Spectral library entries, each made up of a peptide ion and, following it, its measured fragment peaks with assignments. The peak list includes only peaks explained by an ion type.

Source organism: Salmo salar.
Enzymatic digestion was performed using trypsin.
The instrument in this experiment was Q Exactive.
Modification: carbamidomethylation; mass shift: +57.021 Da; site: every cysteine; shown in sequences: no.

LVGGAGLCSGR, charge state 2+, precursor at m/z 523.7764
(158.092,3%) (y1-NH3)
(175.118,9%) (y1)
(185.165,49%) (a2)
(213.159,9%) (b2)
(299.171,2%) (internal-GAGL)
(319.171,4%) (y3)
(462.172,3%) (y4-NH3)
(479.202,13%) (y4)
(592.289,4%) (y5)
(649.307,20%) (y6)
(720.342,6%) (y7)
(777.371,14%) (y8)
(816.376,2%) (y9-H2O)
(817.365,6%) (y9-NH3)
(834.387,100%) (y9)
(933.458,8%) (y10)
Assignment confidence: near certain